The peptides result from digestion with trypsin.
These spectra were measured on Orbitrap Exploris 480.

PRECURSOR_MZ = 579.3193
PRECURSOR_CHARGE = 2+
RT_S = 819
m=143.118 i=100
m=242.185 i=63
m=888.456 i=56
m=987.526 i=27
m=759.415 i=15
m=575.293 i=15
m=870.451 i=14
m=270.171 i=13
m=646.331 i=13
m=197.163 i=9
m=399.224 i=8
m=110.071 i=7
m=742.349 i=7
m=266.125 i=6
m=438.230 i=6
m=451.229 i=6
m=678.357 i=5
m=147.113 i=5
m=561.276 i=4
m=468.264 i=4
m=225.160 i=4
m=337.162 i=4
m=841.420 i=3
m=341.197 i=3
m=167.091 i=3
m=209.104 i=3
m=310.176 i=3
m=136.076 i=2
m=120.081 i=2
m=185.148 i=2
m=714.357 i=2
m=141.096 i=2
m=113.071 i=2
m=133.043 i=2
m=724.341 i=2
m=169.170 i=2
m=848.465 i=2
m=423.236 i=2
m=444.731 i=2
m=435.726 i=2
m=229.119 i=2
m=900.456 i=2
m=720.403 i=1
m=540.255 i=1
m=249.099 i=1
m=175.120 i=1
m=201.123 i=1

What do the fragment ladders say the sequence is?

Neutral mass 1156.624 Da (precursor m/z 579.3193, 2+).

y ions, from the C-terminus, starting at water plus a proton (19.018):
y1 147.113: +128.095 = K
y2 310.176: +163.063 = Y
y3 438.230: +128.054 = Q
y4 575.293: +137.063 = H
y5 646.331: +71.038 = A
y6 759.415: +113.084 = L/I
y7 888.456: +129.041 = E
y8 987.526: +99.070 = V
What is left from the last y ion to MH+: 170.11 = L/I with the terminal +57.02

The b ladder begins at 1.007 (a proton) and is read from the N-terminus:
b ion 399.224: +398.217 = residues left unassigned
b ion 720.403: +321.179 = residues left unassigned
b ion 848.465: +128.062 = Q
Step from the final b ion to the whole peptide (MH+ - H2O): 291.16 = a gap, perhaps K + Y

Matched peptide: (cam)-LVELAHQYK. Calculated mass: 1156.624 Da. Telling L from I takes more than these masses.

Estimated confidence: 0.85
Assignments: {"110.071": "imm H", "136.076": "imm Y", "143.118": "a1", "147.113": "y1", "201.123": "internal VE-CO", "209.104": "internal AH", "229.119": "internal VE", "242.185": "a2", "266.125": "internal HQ", "310.176": "y2", "337.162": "internal AHQ", "399.224": "b3", "435.726": "y7-H2O++", "438.230": "y3", "444.731": "y7++", "451.229": "internal ELAH", "575.293": "y4", "646.331": "y5", "720.403": "b6", "759.415": "y6", "848.465": "b7", "870.451": "y7-H2O", "888.456": "y7", "987.526": "y8"}